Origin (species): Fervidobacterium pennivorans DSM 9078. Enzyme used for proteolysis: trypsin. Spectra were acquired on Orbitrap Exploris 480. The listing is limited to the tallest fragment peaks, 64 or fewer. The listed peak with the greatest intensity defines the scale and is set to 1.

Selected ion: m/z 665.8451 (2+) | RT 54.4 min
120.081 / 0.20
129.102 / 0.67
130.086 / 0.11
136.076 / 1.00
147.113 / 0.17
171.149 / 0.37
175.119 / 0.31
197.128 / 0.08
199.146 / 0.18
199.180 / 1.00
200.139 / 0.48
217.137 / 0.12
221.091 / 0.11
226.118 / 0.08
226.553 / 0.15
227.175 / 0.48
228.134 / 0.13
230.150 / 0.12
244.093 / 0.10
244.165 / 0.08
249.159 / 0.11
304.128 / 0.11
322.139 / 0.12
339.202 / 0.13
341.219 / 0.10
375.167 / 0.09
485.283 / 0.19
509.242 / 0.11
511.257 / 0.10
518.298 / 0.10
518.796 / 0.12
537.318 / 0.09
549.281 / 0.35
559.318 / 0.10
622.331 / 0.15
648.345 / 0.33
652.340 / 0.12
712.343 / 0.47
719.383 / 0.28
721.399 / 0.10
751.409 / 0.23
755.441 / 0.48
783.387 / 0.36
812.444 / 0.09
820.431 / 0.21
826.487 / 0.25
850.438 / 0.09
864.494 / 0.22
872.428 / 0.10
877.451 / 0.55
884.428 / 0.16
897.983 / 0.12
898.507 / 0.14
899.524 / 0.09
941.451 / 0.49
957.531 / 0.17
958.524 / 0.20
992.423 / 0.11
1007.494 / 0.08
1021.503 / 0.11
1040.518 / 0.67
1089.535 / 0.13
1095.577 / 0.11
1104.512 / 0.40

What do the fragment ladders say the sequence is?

Taking the precursor at m/z 665.8451 with its charge of 2+, we get a neutral mass of 1329.676 Da.

y ladder (C-terminus first), start = water + proton (19.018):
y1 175.119: +156.101 = R
y 549.281: +374.162 = a gap (residues unknown)
y 712.343: +163.062 = Y
y 783.387: +71.044 = A
y 884.428: +101.041 = T
y 941.451: +57.023 = G
y 1104.512: +163.061 = Y
Delta (MH+ - last y): 226.17 = a gap consistent with L/I + L/I

Partial sequence: (226.17 Da)YGTAY(374.162 Da)R.

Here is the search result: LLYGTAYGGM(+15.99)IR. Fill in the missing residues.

- LL: calculated 226.168, observed 226.17
- GGM(+15.99)I: calculated 374.162, observed 374.162
Peptide mass: 1329.675 Da (calculated).

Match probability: 99%
Fragment annotation: Imm-Y = 136.076 | y1 = 175.119 | a2 = 199.180 | b2 = 227.175 | internal YGT-H2O = 304.128 | internal YGT = 322.139 | internal GGM(+15.99)I = 375.167 | y5-CH4SO = 485.283 | y5 = 549.281 | y6-CH4SO = 648.345 | y6 = 712.343 | y7-CH4SO = 719.383 | y7 = 783.387 | y8-CH4SO = 820.431 | y9-CH4SO = 877.451 | y8 = 884.428 | y9 = 941.451 | y10-CH4SO = 1040.518 | y10 = 1104.512
Apparently also in the isolation window: HSNAVLVENGLIVDAYKR, 3+, precursor 666.70. Ions: b5 = 509.242 | b6 = 622.331 | y5 = 652.340 | b7 = 721.399 | y6 = 751.409 | b8 = 850.438 | y7 = 864.494 | b10 = 1021.503